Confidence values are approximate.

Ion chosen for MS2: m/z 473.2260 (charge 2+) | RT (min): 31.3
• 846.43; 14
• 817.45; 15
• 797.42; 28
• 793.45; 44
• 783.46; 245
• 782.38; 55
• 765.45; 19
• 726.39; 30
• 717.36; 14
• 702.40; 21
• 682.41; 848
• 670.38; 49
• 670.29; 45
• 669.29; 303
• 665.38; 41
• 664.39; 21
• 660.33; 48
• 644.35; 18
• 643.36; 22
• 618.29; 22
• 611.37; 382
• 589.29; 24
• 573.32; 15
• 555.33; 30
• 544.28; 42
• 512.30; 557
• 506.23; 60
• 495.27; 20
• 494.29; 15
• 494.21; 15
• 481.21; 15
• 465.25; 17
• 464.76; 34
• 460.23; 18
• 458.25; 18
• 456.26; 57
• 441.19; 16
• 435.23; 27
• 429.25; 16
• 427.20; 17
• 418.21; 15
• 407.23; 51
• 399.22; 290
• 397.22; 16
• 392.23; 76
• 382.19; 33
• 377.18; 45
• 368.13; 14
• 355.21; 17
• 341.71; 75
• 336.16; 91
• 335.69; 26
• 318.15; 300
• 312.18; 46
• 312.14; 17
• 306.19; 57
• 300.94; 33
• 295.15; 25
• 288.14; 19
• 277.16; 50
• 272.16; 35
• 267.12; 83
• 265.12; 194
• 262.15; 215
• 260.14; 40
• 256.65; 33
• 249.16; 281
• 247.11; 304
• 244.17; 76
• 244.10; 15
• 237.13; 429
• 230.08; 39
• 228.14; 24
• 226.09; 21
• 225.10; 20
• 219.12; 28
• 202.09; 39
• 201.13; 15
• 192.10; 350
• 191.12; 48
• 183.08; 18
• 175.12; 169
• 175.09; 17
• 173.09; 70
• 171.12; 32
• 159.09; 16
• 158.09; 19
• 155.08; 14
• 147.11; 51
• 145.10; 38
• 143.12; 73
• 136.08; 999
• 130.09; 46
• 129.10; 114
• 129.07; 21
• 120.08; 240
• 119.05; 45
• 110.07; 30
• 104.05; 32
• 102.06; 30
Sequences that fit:
1) YLYEDSR (99%)
Elemental formula: C42H60N10O15; Explained intensity: 25%; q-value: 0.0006; Observed mass: 944.437 Da; Order taken from the database: none
Matched peaks: 175.12: y1 | 262.15: y2 | 377.18: y3 | 506.23: y4 | 669.29: y5 | 782.38: y6 | 277.16: b2 | 158.09: y1-NH3 | 249.16: a2 | 102.06: immonium E | 136.08: immonium Y

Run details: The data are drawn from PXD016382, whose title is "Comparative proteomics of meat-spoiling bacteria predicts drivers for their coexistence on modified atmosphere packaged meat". The sample: material: bacterial cells; medium: meat simulation medium; time: exponential growth phase. Protein digestion was performed with trypsin. These are HCD spectra acquired on Q Exactive HF-X.